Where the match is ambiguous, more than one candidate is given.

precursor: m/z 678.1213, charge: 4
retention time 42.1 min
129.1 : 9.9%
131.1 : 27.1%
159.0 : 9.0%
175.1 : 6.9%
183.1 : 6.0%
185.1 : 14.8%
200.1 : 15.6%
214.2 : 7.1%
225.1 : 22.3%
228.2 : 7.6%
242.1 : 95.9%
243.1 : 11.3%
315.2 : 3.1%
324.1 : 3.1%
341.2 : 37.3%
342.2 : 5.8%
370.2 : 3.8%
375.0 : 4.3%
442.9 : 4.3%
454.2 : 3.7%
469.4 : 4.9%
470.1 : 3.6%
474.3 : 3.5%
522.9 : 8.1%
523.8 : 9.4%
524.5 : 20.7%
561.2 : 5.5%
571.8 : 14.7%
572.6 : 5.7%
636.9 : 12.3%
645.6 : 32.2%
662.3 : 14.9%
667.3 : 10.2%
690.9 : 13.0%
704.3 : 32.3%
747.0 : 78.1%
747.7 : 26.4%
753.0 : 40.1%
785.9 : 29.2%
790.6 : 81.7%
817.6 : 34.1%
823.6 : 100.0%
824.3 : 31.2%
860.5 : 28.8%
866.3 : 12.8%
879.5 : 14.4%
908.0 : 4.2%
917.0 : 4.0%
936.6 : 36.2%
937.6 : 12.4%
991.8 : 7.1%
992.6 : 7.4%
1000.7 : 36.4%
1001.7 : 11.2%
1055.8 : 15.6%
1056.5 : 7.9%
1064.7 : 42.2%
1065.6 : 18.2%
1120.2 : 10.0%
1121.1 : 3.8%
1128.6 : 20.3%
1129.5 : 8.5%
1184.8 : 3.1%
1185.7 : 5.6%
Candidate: IQVLQQQNEDLKARIDQNTVVTR
Certainty: 0.99
Modifications: none
Theoretical neutral mass: 2708.4569 Da
Mass error: -0.3 ppm
Explained intensity: 52%
Bond coverage: 13 of 22
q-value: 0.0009
Protein match: Microtubule-associated tumor suppressor candidate 2 homolog (Mtus2, Q3UHD3)
Species: Mus musculus
Order taken from the database: E9-K12, A13-D16, Q17-T19, V21-T22
Fragment annotation:
y1	175.1
a2	214.2
b2-NH3	225.1
b2	242.1
b3-NH3	324.1
b3	341.2
y3	375.0
b4	454.2
y4	474.3
y11^2	636.9
y19^3	753.0
y20^3	790.6
y7	817.6
y21^3	823.6
y22^3	866.3
y15^2	879.5
y16^2	936.6
y17^2	1000.7
y18-H2O^2	1055.8
y18^2	1064.7
y19^2	1128.6

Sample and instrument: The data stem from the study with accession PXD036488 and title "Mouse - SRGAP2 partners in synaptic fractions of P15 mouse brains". Derived from Mus musculus. Recorded for this sample: strain: Swiss; material: brain synaptic membrane fraction; time: postnatal day 15; extract: co-immunoprecipitation, on-bead tryptic digest. Peptides were generated by digestion with trypsin. Recorded with HCD fragmentation (instrument: Orbitrap Fusion). Fragment masses are of low resolution, good to about 0.5 m/z.